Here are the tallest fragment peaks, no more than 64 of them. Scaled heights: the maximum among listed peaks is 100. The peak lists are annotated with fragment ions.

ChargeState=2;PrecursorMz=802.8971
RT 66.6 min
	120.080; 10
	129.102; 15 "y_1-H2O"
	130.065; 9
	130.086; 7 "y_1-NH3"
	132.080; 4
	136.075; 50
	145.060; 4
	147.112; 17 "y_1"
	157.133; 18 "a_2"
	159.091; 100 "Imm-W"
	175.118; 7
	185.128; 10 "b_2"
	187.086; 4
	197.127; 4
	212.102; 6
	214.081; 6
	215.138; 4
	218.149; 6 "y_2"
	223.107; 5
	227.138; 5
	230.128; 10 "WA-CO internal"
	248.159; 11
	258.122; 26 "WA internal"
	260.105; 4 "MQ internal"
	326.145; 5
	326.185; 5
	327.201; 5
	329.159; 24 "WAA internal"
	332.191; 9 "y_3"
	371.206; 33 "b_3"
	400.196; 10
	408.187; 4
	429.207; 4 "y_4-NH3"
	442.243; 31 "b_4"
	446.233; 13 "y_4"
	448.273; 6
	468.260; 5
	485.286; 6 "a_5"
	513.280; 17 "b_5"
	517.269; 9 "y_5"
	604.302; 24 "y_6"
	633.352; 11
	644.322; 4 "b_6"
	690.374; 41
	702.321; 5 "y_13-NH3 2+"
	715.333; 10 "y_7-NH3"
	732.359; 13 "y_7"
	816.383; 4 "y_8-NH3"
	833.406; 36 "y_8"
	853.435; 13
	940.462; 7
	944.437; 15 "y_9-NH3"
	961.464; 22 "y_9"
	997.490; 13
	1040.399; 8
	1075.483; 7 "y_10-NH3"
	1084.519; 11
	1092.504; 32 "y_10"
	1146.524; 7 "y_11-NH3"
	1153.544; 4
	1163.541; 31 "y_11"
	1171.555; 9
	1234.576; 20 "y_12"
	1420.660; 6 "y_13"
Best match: AIWAAMQTQSANNAK 99%
Modifications: none; Formula: C68H109N21O22S; Calculated monoisotopic mass: 1603.7777 Da; Precursor mass error: +1.2 ppm; Residues the ladder does not order: A1-I2

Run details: The sample derives from Sparus aurata. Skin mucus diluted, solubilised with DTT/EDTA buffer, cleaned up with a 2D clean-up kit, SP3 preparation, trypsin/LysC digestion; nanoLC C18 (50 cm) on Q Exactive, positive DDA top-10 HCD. The sample was digested using trypsin. What were the spectra measured on? Q Exactive.